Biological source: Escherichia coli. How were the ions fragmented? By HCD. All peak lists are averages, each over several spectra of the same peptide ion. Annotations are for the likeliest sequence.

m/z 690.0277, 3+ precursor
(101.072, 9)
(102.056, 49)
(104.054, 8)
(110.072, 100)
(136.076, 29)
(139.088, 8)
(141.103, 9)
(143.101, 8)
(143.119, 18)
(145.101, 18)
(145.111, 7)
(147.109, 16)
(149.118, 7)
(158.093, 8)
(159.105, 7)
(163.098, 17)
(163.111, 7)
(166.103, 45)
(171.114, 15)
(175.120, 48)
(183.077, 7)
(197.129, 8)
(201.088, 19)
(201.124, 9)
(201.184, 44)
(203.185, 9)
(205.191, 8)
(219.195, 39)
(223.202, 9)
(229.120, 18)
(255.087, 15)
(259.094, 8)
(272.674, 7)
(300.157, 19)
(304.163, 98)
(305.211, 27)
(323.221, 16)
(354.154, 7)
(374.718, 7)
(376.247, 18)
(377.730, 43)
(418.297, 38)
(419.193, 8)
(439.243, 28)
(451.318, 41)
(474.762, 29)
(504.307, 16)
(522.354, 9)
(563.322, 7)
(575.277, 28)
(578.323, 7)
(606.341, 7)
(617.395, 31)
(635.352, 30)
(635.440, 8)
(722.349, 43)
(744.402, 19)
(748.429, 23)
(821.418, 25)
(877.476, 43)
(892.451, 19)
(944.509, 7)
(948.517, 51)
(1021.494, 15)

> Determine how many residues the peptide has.
16 amino acid residues.

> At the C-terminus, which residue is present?
R = arginine.

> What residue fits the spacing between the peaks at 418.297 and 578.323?
Gap of 160.026 observed, consistent with residue mass 160.031 for cysteine (C) with carbamidomethylation.

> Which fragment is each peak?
[(304.16, "y2"), (948.52, "b6"), (102.06, "imm(E)"), (175.12, "y1"), (722.35, "y6"), (877.48, "b5"), (418.30, "b1"), (635.35, "b3"), (575.28, "y5"), (305.21, "cleaved tag"), (821.42, "y7"), (748.43, "b4"), (300.16, "int GLE"), (201.09, "y3-H2O^2+"), (892.45, "y8"), (1021.49, "y9"), (419.19, "y3"), (158.09, "y1-NH3"), (578.32, "b2")]

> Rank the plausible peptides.
[iTRAQ8plex]-LC[Carbamidomethyl]GLEAVEAVFGVDER
Confidence in the match: 99%
Other contenders: none found